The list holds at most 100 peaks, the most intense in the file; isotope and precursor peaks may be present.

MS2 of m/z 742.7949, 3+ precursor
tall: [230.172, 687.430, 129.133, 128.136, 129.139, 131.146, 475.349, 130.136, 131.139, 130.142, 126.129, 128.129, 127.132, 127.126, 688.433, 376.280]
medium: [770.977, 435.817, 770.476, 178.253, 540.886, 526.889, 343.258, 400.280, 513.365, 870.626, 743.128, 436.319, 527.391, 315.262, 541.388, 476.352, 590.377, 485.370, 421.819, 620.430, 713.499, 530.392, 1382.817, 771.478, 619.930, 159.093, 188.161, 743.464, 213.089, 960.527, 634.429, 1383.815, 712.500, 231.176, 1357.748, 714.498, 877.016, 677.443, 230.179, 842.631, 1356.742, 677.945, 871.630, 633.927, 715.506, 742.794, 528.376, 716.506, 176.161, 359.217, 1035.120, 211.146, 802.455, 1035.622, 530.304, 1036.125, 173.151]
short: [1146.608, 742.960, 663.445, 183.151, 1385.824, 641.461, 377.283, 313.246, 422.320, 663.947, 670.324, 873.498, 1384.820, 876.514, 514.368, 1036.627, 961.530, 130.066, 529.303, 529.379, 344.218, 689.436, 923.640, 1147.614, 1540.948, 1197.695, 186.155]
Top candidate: (tmt)-LGLK(tmt)PLWSADPDVK(tmt)
Reliability: 99%
Alternatives: none in contention
Modified residues: a TMT 6/10/11-plex tag on the N-terminus, a TMT 6/10/11-plex tag on K4 and a TMT 6/10/11-plex tag on K14 | Chemical formula: C96[13C]12H175N20[15N]3O26 | Monoisotopic mass: 2225.3392 Da | Source protein: DUF1330 domain-containing protein (Dhaf_0517, B8FUT8) | Specificity: one end was not made by the enzyme | Residues the ladder does not order: P5-L6
Annotation:
126.129  tag reporter
127.126  tag reporter
127.132  tag reporter
128.129  tag reporter
128.136  tag reporter
129.133  tag reporter
129.139  tag reporter
130.136  tag reporter
130.142  tag reporter
131.139  tag reporter
131.146  tag reporter
159.093  Imm-W
183.151  PL-CO internal
211.146  PL internal
213.089  DP internal
230.172  intact tag
231.176  intact tag isotope
315.262  a1
343.258  b1
344.218  y4++
376.280  y1
377.283  y1 isotope
400.280  b2
435.817  b4++
436.319  b4++ isotope
475.349  y2
476.352  y2 isotope
485.370  a3
513.365  b3
514.368  b3 isotope
528.376  GLK(tmt) internal
529.379  GLK(tmt) internal isotope
540.886  b6++
541.388  b6++ isotope
590.377  y3
633.927  b7++
634.429  b7++ isotope
670.324  PLWSAD internal
677.443  b8++
677.945  b8++ isotope
687.430  y4
688.433  y4 isotope
689.436  y4 2nd isotope
742.794  prec+++
743.128  prec+++ isotope
743.464  prec+++ 2nd isotope
770.476  b10++
770.977  b10++ isotope
771.478  b10++ 2nd isotope
802.455  y5
842.631  a4
870.626  b4
871.630  b4 isotope
873.498  y6
876.514  b12++
877.016  b12++ isotope
960.527  y7
961.530  y7 isotope
1146.608  y8
1147.614  y8 isotope
1356.742  y10
1357.748  y10 isotope

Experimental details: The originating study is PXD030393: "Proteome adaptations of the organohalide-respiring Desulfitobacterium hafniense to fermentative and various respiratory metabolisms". The sample derives from Desulfitobacterium hafniense DCB-2. Experimental condition: strain: DCB-2; material: cells; extract: OFF-Gel peptide fraction; fraction: 07. Peptides were generated by digestion with trypsin. Recorded with HCD fragmentation (instrument: Orbitrap Fusion Lumos).